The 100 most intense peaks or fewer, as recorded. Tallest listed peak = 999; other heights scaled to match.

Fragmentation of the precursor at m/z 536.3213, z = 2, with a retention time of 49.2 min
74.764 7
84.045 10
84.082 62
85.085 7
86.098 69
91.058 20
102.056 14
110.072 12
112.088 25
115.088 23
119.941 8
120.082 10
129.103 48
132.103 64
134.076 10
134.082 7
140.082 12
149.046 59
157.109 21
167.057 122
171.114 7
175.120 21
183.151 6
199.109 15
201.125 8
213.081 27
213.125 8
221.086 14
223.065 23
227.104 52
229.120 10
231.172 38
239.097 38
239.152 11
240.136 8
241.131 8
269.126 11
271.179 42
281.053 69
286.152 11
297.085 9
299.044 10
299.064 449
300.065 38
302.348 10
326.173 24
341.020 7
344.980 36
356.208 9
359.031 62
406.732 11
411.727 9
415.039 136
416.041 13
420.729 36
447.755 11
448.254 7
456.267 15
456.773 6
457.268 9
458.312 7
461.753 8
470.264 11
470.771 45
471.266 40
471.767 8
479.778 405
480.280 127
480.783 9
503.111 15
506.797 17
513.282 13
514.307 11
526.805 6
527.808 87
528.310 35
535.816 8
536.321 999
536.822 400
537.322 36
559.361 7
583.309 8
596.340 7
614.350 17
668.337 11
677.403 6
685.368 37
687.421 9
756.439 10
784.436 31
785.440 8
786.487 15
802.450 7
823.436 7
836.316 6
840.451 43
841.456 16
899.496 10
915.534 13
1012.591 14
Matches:
#1 REVQTAVRL	very strong, 99%
Modified residues: none
Formula: C45H82N16O14
Theoretical neutral mass: 1070.6196 Da
Bonds covered: 8 of 8
Neutral mass: 1070.628 Da
Stretches of unproven order: none
Peak annotations:
132.103  y1
458.312  y4
559.361  y5
687.421  y6
786.487  y7
915.534  y8
286.152  b2
513.282  b4
685.368  b6
784.436  b7
470.771  b8++
271.179  y2-NH3
269.126  b2-NH3
668.337  b6-NH3
756.439  a7
527.808  precursor-NH3++
536.321  precursor++
84.045  immonium E-H2O
86.098  immonium L/I
102.056  immonium E
112.088  immonium R-NH3
528.310  precursor-NH3++ 13C
536.822  precursor++ 13C
537.322  precursor++ 13C2
785.440  b7 13C

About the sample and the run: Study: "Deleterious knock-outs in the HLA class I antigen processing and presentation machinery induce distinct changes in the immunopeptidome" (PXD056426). The sample is from Homo sapiens. Conditions of this sample: strain: HAP1; material: cultured cells; extract: HLA class I immunopeptides (W6/32 immunoprecipitation). Take into account that no protease digestion was applied to these peptides. The mass spectrometer used was Q Exactive HF, with HCD as the fragmentation method.